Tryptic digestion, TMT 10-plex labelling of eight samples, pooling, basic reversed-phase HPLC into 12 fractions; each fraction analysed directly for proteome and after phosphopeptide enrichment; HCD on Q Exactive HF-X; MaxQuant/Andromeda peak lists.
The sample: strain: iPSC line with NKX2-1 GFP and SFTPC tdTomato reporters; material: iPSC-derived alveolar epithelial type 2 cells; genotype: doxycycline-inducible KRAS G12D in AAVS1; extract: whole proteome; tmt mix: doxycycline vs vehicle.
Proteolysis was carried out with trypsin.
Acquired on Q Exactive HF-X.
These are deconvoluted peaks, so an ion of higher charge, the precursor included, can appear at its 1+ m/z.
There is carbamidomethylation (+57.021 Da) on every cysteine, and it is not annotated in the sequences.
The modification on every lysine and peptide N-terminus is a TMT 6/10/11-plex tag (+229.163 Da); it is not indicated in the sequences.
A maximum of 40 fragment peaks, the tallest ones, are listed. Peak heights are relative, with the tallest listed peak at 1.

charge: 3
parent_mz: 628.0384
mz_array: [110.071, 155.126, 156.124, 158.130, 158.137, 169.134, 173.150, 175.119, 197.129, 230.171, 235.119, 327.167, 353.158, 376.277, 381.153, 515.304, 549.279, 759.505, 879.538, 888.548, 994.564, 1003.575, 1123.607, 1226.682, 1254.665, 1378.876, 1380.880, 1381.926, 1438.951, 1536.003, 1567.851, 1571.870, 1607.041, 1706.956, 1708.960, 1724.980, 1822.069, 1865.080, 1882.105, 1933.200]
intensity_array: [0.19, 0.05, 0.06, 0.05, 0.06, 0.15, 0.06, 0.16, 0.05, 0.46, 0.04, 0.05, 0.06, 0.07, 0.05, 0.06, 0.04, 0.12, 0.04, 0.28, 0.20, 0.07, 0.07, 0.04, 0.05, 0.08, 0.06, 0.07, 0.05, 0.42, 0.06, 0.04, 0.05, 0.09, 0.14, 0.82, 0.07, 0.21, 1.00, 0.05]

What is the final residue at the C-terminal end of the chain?
It is arginine (R).

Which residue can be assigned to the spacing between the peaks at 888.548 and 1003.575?
Between the peaks lies a gap of 115.027, matching aspartate (D), for which the residue mass is 115.027.

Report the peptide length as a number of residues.
Residues: 9.

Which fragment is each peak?
175.119 y1; 230.171 tag ion; 759.505 y4; 879.538 b3; 888.548 y5; 994.564 b4; 1003.575 y6; 1123.607 b5; 1882.105 precursor

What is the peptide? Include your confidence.
KYEDEINKR (prob. 99%)